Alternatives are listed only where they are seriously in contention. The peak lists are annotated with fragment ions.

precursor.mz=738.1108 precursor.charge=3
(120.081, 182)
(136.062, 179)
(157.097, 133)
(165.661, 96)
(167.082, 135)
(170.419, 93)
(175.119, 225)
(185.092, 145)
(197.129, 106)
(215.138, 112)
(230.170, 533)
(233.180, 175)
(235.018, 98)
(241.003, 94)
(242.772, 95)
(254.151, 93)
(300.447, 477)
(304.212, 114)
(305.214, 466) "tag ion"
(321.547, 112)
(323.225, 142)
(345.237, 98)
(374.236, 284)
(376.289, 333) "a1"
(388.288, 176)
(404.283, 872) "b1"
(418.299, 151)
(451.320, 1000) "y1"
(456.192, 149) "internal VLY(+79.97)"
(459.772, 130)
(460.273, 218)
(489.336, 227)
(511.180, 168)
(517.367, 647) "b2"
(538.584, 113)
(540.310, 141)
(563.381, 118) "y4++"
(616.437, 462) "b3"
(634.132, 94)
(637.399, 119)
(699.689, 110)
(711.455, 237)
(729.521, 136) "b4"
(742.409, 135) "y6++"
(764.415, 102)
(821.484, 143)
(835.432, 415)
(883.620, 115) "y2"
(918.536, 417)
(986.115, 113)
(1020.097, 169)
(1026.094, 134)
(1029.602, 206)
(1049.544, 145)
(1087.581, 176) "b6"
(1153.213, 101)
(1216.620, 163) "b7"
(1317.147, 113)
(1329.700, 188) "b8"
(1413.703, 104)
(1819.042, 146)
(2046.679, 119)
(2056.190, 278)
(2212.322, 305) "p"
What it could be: {"(+304.21)-VLVLY(+79.97)DEIK(+304.21)K(+304.21)": 0.50, "(+304.21)-VLVLY(+79.97)DELK(+304.21)K(+304.21)": 0.50}
These differ only by I and L, which have the same mass.
Observed mass: 2211.311 Da

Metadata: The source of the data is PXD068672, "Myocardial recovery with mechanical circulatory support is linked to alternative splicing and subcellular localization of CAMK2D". The sample comes from Homo sapiens. The study looks for molecular signatures of myocardial recovery after left ventricular assist device (LVAD) support in heart failure. Paired pre- and post-LVAD left ventricular samples from responders and non-responders, plus non-failing control hearts, were profiled by TMTpro quantitative proteomics and phosphoproteomics. Proteins were subjected to digestion with trypsin. MS/MS acquired on Q Exactive HF-X. These are deconvoluted peaks, so an ion of higher charge, the precursor included, can appear at its 1+ m/z.